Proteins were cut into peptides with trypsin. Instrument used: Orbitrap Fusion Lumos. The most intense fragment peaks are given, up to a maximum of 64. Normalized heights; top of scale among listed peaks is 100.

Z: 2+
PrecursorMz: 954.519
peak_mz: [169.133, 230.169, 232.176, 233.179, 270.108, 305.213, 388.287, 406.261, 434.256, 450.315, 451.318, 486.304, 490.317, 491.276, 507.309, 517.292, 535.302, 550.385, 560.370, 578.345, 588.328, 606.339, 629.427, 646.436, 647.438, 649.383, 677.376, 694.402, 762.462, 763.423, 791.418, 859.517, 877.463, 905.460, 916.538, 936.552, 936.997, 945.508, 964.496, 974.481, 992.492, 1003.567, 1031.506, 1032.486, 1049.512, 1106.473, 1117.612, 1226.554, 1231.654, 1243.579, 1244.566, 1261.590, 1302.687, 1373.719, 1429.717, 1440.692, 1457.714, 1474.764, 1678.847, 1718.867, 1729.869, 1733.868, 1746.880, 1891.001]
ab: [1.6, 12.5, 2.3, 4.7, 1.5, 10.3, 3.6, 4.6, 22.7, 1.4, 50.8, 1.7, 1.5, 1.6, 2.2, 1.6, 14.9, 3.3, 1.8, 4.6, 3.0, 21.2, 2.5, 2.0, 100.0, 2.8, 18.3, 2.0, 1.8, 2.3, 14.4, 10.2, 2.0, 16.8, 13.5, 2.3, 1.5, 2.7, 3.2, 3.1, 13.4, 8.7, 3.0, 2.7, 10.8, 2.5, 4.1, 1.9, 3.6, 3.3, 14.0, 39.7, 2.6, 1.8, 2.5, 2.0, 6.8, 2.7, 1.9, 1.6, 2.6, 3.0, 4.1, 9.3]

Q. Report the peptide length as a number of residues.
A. The peptide has 13 residues.

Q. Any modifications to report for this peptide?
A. Yes, the peptide carries a TMTpro tag on the N-terminus and a TMTpro tag on K13.

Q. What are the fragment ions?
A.
451.318 y1
550.385 y2
647.438 y3
762.462 y4
859.517 y5
916.538 y6
1003.567 y7
1117.612 y8
1231.654 y9
1302.687 y10
1373.719 y11
1474.764 y12
434.256 b1
535.302 b2
606.339 b3
677.376 b4
791.418 b5
905.460 b6
992.492 b7
1049.512 b8
1261.590 b10
1457.714 b12
629.427 y3-H2O
517.292 b2-H2O
588.328 b3-H2O
974.481 b7-H2O
1031.506 b8-H2O
1032.486 b8-NH3
1243.579 b10-H2O
1244.566 b10-NH3
1440.692 b12-NH3
406.261 a1
507.309 a2
578.345 a3
649.383 a4
763.423 a5
877.463 a6
964.496 a7
1429.717 a12
945.508 precursor-H2O 2+
270.108 internal-GPD
305.213 cleaved tag

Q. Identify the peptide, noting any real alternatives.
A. [+304.2071]-ETAANNSGPDPVK[+304.2071] (0.99)

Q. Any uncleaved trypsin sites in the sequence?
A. No, none.

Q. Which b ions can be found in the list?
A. b1, b2, b3, b4, b5, b6, b7, b8, b10 and b12.

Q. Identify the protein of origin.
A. MAP7 domain-containing protein 1 (Map7d1, A2AJI0), residues 740 to 752.